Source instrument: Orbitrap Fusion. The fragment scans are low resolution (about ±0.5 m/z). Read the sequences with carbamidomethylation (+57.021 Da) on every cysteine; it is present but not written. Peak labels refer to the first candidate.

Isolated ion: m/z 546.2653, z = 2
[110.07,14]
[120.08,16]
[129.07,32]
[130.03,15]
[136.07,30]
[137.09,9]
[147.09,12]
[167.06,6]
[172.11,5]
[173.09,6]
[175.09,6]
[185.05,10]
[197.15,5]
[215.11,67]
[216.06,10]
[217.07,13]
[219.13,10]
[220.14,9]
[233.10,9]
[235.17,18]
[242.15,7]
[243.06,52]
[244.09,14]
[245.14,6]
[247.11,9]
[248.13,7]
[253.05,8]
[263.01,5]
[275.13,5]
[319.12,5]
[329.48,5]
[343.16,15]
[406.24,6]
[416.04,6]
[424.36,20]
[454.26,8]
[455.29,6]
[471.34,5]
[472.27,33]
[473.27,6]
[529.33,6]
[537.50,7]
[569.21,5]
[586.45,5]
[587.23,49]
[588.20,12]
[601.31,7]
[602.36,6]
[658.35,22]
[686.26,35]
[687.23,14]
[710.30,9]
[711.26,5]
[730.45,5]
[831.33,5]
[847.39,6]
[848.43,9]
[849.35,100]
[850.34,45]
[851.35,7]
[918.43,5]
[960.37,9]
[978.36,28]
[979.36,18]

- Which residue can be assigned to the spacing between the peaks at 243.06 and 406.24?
  The residue mass of tyrosine (Y) is 163.06, which matches the gap of 163.18.

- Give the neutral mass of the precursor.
  The m/z less the proton mass (1.00728), all multiplied by 2, is 1090.516 Da.

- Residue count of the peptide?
  The peptide is 9 residues long.

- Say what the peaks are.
  y1 +R(+10) at 185.05; y2 +G at 242.15; y3 +T at 343.16; y4 +E at 472.27; y5 +D at 587.23; y6 +V at 686.26; y7 +Y at 849.35; y8 +E at 978.36; b2 +IE at 243.06; b3 +Y at 406.24; y1-H2O at 167.06; y4-H2O at 454.26; y5-H2O at 569.21; y7-H2O at 831.33; y8-H2O at 960.37; a2 at 215.11; imm. Y at 136.07; y4+i at 473.27; y5+i at 588.20; y6+i at 687.23; y8+i at 979.36

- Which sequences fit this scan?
  IEYVDETGR(+10)
ID confidence: 0.99

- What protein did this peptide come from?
  U4/U6.U5 tri-snRNP-associated protein 1 (SART1, O43290), residues 710 to 718.